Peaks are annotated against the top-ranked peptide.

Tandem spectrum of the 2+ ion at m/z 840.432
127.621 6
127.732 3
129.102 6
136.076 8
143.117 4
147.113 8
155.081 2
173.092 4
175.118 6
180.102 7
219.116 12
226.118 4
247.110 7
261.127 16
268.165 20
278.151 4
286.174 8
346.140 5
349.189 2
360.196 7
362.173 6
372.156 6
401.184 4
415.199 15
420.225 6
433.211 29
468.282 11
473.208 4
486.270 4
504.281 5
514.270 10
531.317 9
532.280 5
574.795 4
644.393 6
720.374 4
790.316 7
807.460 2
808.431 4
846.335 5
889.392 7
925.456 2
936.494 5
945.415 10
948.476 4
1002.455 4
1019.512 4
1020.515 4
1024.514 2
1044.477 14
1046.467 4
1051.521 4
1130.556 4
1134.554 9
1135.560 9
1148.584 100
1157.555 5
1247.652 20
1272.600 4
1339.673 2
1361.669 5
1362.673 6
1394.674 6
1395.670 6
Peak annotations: 147.113 [y1]; 531.317 [y5]; 644.393 [y6]; 807.460 [y7]; 936.494 [y8]; 1051.521 [y9]; 1148.584 [y10]; 574.795 [y10(2+)]; 1247.652 [y11]; 1394.674 [y12]; 173.092 [b2]; 286.174 [b3]; 433.211 [b4]; 532.280 [b5]; 129.102 [y1-H2O]; 1130.556 [y10-H2O]; 155.081 [b2-H2O]; 268.165 [b3-H2O]; 415.199 [b4-H2O]; 468.282 [b5-CH4SO]; 514.270 [b5-H2O]; 504.281 [a5]; 808.431 [p-CH4SO(2+)]; 219.116 [M[Oxidation]V-CO internal]; 247.110 [M[Oxidation]V internal]; 261.127 [IM[Oxidation] internal]; 360.196 [IM[Oxidation]V internal]; 362.173 [TIM[Oxidation] internal]; 136.076 [Imm-Y]; 1395.670 [y12 iso1]
Best candidate: ATIM[Oxidation]VPDEYLGDVLK - 99%
Intensity explained: 67%
Bonds covered: 10 of 14
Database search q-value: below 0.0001
Source protein: Elongation factor 4 (lepA, A1BAD7)

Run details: The biological material was derived from Paracoccus denitrificans SD1. Sample conditions: material: cells. The peptides result from digestion with trypsin. Spectra from Orbitrap Exploris 480, fragmentation method HCD.